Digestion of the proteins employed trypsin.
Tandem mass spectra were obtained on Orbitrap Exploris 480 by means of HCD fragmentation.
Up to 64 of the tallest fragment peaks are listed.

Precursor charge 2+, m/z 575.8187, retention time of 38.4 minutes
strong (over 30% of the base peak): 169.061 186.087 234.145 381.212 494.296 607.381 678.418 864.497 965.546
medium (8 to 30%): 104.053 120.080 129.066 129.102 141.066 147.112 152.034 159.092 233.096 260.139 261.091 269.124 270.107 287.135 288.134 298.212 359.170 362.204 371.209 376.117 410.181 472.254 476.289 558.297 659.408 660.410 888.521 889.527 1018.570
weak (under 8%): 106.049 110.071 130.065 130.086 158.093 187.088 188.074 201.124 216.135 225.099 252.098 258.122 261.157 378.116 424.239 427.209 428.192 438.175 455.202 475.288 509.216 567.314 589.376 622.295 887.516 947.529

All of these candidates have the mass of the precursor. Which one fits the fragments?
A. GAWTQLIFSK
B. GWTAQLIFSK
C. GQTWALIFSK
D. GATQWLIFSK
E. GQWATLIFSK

C, which is GQTWALIFSK. The b and y ion matches total 6 for A, 5 for B, 10 for C, 6 for D and 7 for E.

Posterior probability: 0.99
Assigned peaks:
y6 678.418
b2 186.087
y3 381.212
y8 965.546
y7 864.497
b2-NH3 169.061
y5 607.381
y4 494.296
y2 234.145
int(TWA) 359.170
b3 287.135
y1-H2O 129.102
int(TWAL) 472.254
y6-H2O 660.410
int(TW-CO) 260.139
W immonium 159.092
int(TW) 288.134
y1 147.112
int(WAL) 371.209
b3-NH3 270.107
F immonium 120.080
int(ALI) 298.212
b3-H2O 269.124
y4-H2O 476.289
y5-H2O 589.376
a2 158.093
y2-H2O 216.135
int(WA) 258.122
b2 iso1 187.088
b4-H2O 455.202
y7-NH3^2 424.239
y1-NH3 130.086
y8-H2O 947.529